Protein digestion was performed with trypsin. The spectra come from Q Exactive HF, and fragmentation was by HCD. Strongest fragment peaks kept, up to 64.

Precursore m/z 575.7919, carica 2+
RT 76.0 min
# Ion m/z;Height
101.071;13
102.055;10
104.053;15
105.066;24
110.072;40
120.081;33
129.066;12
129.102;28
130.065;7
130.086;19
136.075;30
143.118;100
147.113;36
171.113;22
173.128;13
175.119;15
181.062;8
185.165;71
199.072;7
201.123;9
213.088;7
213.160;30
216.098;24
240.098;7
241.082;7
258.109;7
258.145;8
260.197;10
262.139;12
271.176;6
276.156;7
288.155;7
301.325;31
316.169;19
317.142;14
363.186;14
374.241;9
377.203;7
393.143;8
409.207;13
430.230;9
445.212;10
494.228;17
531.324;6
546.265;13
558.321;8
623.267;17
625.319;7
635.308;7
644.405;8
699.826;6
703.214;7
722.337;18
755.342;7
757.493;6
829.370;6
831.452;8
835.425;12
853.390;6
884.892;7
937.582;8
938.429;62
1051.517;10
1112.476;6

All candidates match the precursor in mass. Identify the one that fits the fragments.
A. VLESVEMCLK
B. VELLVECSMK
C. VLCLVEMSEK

C: VLCLVEMSEK. The b and y ion matches total 5 for A, 2 for B and 11 for C.

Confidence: highly likely, 90%
Assignments:
147.113: y1
276.156: y2
363.186: y3
494.228: y4
623.267: y5
722.337: y6
835.425: y7
938.429: y8
1051.517: y9
213.160: b2
316.169: b3
129.102: y1-H2O
130.086: y1-NH3
258.145: y2-H2O
409.207: y7-H2O^2
185.165: a2
445.212: int. CLVE
102.055: Imm-E
104.053: Imm-M